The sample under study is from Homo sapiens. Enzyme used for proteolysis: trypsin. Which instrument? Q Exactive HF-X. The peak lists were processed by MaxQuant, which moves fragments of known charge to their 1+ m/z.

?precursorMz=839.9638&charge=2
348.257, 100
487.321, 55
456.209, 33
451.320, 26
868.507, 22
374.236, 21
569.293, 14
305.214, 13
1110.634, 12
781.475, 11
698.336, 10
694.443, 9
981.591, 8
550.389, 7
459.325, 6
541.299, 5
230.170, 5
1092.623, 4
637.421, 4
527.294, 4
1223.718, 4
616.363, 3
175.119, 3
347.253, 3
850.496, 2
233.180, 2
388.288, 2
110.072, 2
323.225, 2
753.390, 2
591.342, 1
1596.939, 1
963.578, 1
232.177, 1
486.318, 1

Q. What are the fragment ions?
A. 451.320: y1, 550.389: y2, 637.421: y3, 694.443: y4, 781.475: y5, 868.507: y6, 981.591: y7, 1110.634: y8, 1223.718: y9, 456.209: b1, 569.293: b2, 698.336: b3, 850.496: y6-H2O, 963.578: y7-H2O, 1092.623: y8-H2O, 541.299: a2, 305.214: intact tag

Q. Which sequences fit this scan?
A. [+304.2071]-C[+47.9847]IELSSGSVK[+304.2071]
Estimated probability: 90%
Other possibilities: none in contention

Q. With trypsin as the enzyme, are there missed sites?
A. No missed sites.

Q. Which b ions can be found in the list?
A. b1, b2 and b3.